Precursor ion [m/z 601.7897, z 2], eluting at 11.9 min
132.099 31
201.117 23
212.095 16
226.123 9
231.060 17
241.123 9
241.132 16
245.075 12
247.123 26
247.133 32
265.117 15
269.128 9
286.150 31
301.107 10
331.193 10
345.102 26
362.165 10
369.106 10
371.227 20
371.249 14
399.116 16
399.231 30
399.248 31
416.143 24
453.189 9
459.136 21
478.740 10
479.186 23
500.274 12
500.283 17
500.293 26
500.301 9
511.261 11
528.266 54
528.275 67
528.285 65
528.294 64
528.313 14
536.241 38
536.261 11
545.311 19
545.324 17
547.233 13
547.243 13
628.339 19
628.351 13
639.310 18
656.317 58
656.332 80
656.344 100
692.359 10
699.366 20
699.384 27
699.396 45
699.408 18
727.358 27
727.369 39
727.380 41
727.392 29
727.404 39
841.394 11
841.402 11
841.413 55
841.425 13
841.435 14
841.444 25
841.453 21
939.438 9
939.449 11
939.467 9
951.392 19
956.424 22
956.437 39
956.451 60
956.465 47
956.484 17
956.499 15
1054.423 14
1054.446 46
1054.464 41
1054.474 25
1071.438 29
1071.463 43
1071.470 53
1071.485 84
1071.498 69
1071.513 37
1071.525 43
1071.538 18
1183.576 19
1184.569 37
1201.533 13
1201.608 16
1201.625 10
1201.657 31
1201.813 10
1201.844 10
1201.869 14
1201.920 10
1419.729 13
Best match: RELEQANDDL
Reliability: confident
Mods: none
Chemical formula: C48H79N15O21
Mass error: +6.1 ppm
Cleavages seen: 8 of 9
Annotated peaks: 132.10 = y1; 247.13 = y2; 269.13 = b2-NH3; 286.15 = b2; 345.10 = internal NDD; 399.23 = b3; 416.14 = internal ANDD; 500.28 = a4; 528.28 = b4; 536.24 = b9^2; 547.23 = y5; 628.34 = a5; 639.31 = b5-NH3; 656.33 = b5; 699.38 = a6; 727.37 = b6; 841.41 = b7; 956.44 = b8; 1054.45 = b9-NH3; 1071.47 = b9

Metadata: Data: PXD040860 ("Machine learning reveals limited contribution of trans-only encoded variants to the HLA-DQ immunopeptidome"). The specimen is from Homo sapiens. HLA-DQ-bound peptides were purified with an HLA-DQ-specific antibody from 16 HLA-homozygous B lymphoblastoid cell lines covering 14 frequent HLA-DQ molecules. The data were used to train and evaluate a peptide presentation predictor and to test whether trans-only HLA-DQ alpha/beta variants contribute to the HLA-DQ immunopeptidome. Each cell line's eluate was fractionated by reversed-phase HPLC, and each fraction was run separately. The sample: run type: fraction series; strain: IHW09075; material: HLA-homozygous B lymphoblastoid cells; medium: RPMI with 15% fetal bovine serum and sodium pyruvate; extract: HLA-DQ-bound peptides (SPVL3 antibody affinity eluate); fraction: RP-HPLC fraction 17. A protease was not used on the sample before the peptides were measured. Acquired on TripleTOF 5600.